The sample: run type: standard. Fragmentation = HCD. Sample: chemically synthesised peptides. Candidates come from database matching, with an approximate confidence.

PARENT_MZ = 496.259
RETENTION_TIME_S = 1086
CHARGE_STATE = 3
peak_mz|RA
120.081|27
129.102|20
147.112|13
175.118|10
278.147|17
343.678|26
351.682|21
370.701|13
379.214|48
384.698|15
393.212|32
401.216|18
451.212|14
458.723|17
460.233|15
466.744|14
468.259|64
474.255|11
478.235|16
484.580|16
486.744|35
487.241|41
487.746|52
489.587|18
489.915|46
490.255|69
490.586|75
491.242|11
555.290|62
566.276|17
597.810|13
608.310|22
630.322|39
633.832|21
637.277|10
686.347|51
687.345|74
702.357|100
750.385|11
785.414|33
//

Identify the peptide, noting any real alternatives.
LNKSQDVFSPSHK
Reliability: firm

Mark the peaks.
147.112 y1+ +K
468.259 y4+ +PSH
555.290 y5+ +S
278.147 y5++
702.357 y6+ +F
351.682 y6++
401.216 y7++ +V
458.723 y8++ +D
566.276 y10++ +SQ
630.322 y11++ +K
687.345 y12++ +N
686.347 b6+
343.678 b6++
785.414 b7+ +V
393.212 b7++
466.744 b8++ +F
129.102 y1-H2O+
384.698 b7-NH3++
490.255 prec-H2O+++
490.586 prec-NH3+++
120.081 immonium F

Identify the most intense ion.
It is y6+ at m/z 702.357: the last 6 residues (FSPSHK), charge 1+.